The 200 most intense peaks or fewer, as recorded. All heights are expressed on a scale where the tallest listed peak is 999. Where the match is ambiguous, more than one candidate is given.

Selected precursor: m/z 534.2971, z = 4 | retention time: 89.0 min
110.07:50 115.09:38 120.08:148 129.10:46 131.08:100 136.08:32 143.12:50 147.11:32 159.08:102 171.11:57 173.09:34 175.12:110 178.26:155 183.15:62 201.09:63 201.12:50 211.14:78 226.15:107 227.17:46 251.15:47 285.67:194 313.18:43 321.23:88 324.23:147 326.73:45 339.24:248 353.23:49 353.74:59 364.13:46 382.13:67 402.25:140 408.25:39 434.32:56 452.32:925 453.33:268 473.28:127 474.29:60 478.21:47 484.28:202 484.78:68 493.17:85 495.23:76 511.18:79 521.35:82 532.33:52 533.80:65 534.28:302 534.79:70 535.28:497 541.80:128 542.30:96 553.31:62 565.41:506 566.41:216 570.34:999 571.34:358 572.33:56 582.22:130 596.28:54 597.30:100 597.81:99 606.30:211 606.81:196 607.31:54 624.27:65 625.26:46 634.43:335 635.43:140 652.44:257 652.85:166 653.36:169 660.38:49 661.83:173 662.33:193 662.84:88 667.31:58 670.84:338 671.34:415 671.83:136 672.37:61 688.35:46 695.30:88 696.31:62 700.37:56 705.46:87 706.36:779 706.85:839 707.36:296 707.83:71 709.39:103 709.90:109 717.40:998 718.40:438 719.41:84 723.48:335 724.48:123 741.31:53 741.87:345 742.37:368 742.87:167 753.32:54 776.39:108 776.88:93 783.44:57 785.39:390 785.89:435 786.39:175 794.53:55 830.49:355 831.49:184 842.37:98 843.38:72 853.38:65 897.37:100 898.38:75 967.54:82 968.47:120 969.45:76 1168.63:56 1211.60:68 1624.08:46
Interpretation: KPILISAAEEDHIFPANLR (prob. 0.99)
Chemical formula: C97H156N26O28 | Explained intensity: 76% | Bonds covered: 15 of 18 | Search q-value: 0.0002 | Neutral mass: 2133.159 Da | Residues whose order the peaks leave open: K1-P2, N17-L18
Marked peaks:
ion	m/z
y1	175.12
y3	402.25
y4	473.28
y5	570.34
y5²⁺	285.67
y6	717.40
y7	830.49
y8	967.54
y8²⁺	484.28
y9²⁺	541.80
y11²⁺	670.84
y12²⁺	706.36
y13²⁺	741.87
y14²⁺	785.39
b2	226.15
b3	339.24
b4	452.32
b5	565.41
b6	652.44
b7	723.48
b12²⁺	652.85
b13²⁺	709.39
y5-NH3	553.31
y6-NH3	700.37
y10-H2O²⁺	597.30
y11-H2O²⁺	661.83
y11-NH3²⁺	662.33
y14-H2O²⁺	776.39
y14-NH3²⁺	776.88
b3-H2O	321.23
b6-H2O	634.43
b7-H2O²⁺	353.23
int SA-CO	131.08
int SA	159.08
int AE-CO	173.09
int PI-CO	183.15
int AE	201.09
int IS	201.12
int PI	211.14
int IL	227.17
int HI	251.15
int PIL	324.23
int EEDH	511.18
Imm-H	110.07
Imm-F	120.08
b4 M+1	453.33
y4 M+1	474.29
y8²⁺ M+1	484.78
y9²⁺ M+1	542.30
b5 M+1	566.41
y5 M+1	571.34
y10-H2O²⁺ M+1	597.81
b6-H2O M+1	635.43
y11-NH3²⁺ M+1	662.84
y11²⁺ M+1	671.34
y11²⁺ M+2	671.83
y12²⁺ M+1	706.85
y12²⁺ M+2	707.36
y6 M+1	718.40
y6 M+2	719.41
y13²⁺ M+1	742.37
y13²⁺ M+2	742.87
y14²⁺ M+1	785.89
y14²⁺ M+2	786.39
y7 M+1	831.49

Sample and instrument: Conditions of this sample: organism: Saccharomyces cerevisiae. enzyme=trypsin. Fragmentation used: HCD.